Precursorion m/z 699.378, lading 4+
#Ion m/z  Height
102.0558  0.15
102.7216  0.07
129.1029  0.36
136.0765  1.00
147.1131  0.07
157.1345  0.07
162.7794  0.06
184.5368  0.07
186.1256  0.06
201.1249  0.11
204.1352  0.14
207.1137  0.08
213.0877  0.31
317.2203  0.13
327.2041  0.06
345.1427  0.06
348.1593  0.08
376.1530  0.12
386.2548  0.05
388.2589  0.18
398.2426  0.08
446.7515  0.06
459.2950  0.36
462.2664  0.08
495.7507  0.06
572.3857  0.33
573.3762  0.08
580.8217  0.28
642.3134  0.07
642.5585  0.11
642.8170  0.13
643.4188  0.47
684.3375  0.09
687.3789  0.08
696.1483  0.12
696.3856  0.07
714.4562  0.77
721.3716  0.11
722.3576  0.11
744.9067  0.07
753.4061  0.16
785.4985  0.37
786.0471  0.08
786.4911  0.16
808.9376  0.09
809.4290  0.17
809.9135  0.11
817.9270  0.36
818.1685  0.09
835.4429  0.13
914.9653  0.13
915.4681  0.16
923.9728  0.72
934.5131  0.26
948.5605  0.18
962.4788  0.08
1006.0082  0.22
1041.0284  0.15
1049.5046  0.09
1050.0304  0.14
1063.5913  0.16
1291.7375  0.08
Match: KVAYMELVKEVTNEPDYAAALAALGK
Reliability: almost certain
PTMs: none | Formula: C126H204N30O39S | Matched intensity: 78% | Cleavages seen: 18 of 25 | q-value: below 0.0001 | From protein: Thiol peroxidase (C3Y92_17905, A0A4P6HS53) | Position in protein: 144-169 | Observed mass: 2793.483 Da
Fragment annotation:
y1: 147.1131
y2: 204.1352
y3: 317.2203
y4: 388.2589
y5: 459.2950
y6: 572.3857
y7: 643.4188
y8: 714.4562
y9: 785.4985
y10: 948.5605
y11: 1063.5913
y12^2: 580.8217
b4: 462.2664
b6: 722.3576
b7: 835.4429
b8: 934.5131
b12^2: 696.3856
b13^2: 753.4061
b14^2: 817.9270
b16^2: 923.9728
b18^2: 1041.0284
y1-H2O: 129.1029
y2-H2O: 186.1256
b12-H2O^2: 687.3789
b13-NH3^2: 744.9067
b14-H2O^2: 808.9376
b14-NH3^2: 809.4290
b16-H2O^2: 914.9653
b16-NH3^2: 915.4681
VT internal: 201.1249
PD internal: 213.0877
AAAL internal: 327.2041
TNE internal: 345.1427
PDY internal: 376.1530
imm E: 102.0558
imm Y: 136.0765

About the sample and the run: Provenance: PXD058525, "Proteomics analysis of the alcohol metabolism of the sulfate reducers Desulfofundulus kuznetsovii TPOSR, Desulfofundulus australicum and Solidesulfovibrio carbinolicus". Sample details: material: cells; genotype: wild type; treatment: electron donor: methanol; dose: 20 mM; medium: sulfate basal medium with cobalt and vitamin B12; time: mid-exponential phase. Protease for the digest: trypsin. Fragment spectra were generated by HCD and measured on Orbitrap Exploris 480.